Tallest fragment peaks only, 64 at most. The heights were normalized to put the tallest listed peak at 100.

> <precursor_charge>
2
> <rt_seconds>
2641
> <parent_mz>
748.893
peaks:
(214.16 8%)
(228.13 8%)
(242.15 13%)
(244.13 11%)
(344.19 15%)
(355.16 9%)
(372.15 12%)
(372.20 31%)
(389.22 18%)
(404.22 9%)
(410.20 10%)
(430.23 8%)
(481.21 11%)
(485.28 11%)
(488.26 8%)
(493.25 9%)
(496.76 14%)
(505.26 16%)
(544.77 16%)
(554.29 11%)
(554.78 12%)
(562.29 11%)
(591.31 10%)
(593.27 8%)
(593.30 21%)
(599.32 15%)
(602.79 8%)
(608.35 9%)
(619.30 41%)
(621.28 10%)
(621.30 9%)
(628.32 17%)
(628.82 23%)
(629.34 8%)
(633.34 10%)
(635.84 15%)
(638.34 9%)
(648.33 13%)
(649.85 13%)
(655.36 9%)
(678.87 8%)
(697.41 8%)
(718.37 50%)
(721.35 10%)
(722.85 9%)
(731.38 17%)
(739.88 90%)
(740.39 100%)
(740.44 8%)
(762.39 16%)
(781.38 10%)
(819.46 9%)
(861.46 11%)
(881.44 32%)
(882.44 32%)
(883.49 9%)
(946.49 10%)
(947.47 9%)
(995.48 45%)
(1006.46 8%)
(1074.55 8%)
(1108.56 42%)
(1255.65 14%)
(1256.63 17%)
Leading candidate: QLFLNYVNEQTK
Confidence: high, 99%
Lower-ranked matches: nothing close
Modifications: none
Chemical formula: C68H105N17O21
Theoretical neutral mass: 1495.7671 Da
Cleavages seen: 7 of 11
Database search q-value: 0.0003
Neutral mass: 1495.771 Da
Annotated peaks:
mz,ion
228.13,internal-LN
242.15,b2
372.20,b3-NH3
389.22,b3
485.28,b4-NH3
505.26,y4
554.78,y9++
599.32,b5-NH3
619.30,y5
628.32,y10++
718.37,y6
739.88,precursor-H2O++
740.39,precursor-NH3++
762.39,b6-NH3
861.46,b7-NH3
881.44,y7
882.44,y7 M+1
995.48,y8
1108.56,y9
1255.65,y10

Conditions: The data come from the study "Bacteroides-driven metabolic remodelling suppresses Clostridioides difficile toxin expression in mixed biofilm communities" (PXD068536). The sample was taken from Phocaeicola dorei CL02T00C15. The study asks how Bacteroides species change Clostridioides difficile toxin expression in mixed biofilms. Proteomics compares Phocaeicola (Bacteroides) dorei biofilms grown alone with biofilms co-cultured with C. difficile, three biological replicates each. Sample conditions: strain: CL02T00C15; medium: SAB+ broth. The proteins had been digested by trypsin. Analysis was carried out on timsTOF Pro.